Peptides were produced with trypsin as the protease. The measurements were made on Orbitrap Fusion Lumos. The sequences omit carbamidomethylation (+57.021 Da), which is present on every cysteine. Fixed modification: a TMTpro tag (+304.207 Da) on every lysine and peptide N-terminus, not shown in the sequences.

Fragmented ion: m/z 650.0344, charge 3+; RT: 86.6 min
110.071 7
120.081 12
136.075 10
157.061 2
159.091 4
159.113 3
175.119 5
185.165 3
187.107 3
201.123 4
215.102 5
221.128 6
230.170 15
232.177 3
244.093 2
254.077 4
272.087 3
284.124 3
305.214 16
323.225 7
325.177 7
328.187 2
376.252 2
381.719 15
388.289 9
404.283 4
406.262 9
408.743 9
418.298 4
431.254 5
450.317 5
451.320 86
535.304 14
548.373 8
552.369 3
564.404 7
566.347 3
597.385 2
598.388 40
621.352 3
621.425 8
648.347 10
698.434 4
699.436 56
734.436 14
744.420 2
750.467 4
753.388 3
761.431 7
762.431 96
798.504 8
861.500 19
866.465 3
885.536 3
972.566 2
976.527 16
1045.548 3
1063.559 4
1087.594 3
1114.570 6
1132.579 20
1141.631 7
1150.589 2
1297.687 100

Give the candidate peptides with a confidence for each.
TENLVDSSVTFK
Match probability: 0.99

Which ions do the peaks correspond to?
{"y1": 451.320, "y2": 598.388, "y3": 699.436, "y4": 798.504, "y5": 885.536, "y6": 972.566, "y7": 1087.594, "b1": 406.262, "b2": 535.304, "b4": 762.431, "b5": 861.500, "b6": 976.527, "b7": 1063.559, "b8": 1150.589, "b4-H2O": 744.420, "b7-H2O": 1045.548, "b8-H2O": 1132.579, "a3": 621.352, "a4": 734.436, "int. SV-CO": 159.113, "int. SV": 187.107, "int. VT": 201.123, "int. VD": 215.102, "int. EN": 244.093, "int. LVD": 328.187, "imm F": 120.081, "tag ion": 305.214}

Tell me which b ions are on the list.
b1, b2, b4, b5, b6, b7 and b8.

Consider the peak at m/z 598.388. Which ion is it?
Assignment for m/z 598.388: y2, i.e. the last 2 residues (FK), charge 1+.